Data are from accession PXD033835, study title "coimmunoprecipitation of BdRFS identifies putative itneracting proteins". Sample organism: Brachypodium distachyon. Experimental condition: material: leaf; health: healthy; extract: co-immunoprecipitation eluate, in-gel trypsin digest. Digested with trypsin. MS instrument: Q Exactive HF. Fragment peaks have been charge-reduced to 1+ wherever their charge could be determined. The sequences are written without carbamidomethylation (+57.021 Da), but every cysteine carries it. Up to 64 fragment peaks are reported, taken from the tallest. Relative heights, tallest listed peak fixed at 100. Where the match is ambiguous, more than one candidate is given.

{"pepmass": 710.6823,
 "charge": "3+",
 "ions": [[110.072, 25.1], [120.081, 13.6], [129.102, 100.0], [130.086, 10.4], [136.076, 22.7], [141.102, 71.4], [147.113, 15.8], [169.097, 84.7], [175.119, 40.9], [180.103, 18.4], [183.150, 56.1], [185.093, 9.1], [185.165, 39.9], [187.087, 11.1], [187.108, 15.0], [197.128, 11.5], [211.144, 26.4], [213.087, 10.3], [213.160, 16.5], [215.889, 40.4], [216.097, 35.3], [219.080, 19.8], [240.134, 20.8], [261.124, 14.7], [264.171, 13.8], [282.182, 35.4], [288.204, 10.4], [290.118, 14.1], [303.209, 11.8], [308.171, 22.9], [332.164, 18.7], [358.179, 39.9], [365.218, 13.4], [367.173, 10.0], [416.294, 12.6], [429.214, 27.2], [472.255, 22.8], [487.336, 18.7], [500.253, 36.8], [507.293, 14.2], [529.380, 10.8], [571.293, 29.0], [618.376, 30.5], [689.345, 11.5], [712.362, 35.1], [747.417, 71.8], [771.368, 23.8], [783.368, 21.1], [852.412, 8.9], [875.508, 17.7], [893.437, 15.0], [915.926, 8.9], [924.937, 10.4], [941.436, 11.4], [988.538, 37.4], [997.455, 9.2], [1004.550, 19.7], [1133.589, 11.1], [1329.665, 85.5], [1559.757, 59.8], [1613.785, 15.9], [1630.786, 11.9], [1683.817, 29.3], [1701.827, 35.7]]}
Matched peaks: -
Putative peptide: no confident match
Precursor neutral mass: 2129.025 Da